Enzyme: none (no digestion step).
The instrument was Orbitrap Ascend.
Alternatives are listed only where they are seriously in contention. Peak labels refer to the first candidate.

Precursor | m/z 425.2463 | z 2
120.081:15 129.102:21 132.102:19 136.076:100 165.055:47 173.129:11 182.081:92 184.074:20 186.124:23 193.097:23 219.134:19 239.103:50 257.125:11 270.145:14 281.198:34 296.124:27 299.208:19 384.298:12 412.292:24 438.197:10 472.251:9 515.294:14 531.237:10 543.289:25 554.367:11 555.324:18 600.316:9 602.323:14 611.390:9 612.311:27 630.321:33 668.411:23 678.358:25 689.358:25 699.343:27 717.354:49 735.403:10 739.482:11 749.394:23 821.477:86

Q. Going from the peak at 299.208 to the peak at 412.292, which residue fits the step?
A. Observed difference: 113.084. Matching residue: leucine or isoleucine (L/I). Residue mass: 113.084.

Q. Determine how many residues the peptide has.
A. It has 9 residues.

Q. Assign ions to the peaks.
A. 136.076 immonium Y | 182.081 y1 | 186.124 b2 | 239.103 y2 | 257.125 internal AAGG | 281.198 b3-H2O | 296.124 y3 | 299.208 b3 | 384.298 a4 | 412.292 b4 | 438.197 y5 | 554.367 b6 | 611.390 b7 | 668.411 b8

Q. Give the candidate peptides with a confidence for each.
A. GKLIAAGGY [99%]

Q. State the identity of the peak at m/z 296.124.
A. m/z 296.124 is assigned as y3, that is, the last 3 residues (GGY), charge 1+.